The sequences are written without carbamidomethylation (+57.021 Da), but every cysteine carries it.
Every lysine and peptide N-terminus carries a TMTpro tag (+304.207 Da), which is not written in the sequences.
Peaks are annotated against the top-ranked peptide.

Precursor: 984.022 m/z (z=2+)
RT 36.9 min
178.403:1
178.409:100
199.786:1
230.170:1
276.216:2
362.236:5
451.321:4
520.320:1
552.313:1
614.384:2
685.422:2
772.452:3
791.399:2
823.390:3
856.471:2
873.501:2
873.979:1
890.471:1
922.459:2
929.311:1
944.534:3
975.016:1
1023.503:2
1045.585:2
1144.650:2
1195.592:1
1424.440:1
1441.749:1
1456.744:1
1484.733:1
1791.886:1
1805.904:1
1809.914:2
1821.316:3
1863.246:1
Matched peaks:
- b1, 362.236
- y1, 451.321
- a2, 552.313
- y2, 614.384
- y3, 685.422
- y4, 772.452
- b4, 823.390
- y5-NH3, 856.471
- y5, 873.501
- b5, 922.459
- y6, 944.534
- prec-H2O++, 975.016
- b6, 1023.503
- y7, 1045.585
- y8, 1144.650
- b8, 1195.592
Proposed peptide: GW[+31.9898]QDVTATSAYK
Posterior probability: 85%
PTMs: dioxidation on W2 | Chemical formula: C75[13C]14H137N17[15N]4O28 | Calculated monoisotopic mass: 1966.0293 Da | Matched intensity: 22% | Protein: Tumor protein D52 (TPD52, P55327) | Protein positions: 126-137 | Order not shown by the fragments: W2-D4

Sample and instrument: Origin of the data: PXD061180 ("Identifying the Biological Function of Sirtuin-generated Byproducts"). Sampled organism(s): Homo sapiens. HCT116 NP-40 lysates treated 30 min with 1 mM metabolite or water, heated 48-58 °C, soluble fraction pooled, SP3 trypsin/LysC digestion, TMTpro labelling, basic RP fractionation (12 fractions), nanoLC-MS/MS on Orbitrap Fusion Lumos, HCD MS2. Experimental condition: strain: HCT116; material: cell lysate; extract: soluble fraction after 48-58 °C heat gradient; multiplexed treatments: water control, O-acetyl-ADP-ribose, ADP-ribose, nicotinamide, NAD, AMP (1 mM each). Proteolysis: trypsin. MS/MS on Orbitrap Fusion Lumos, fragmentation by HCD.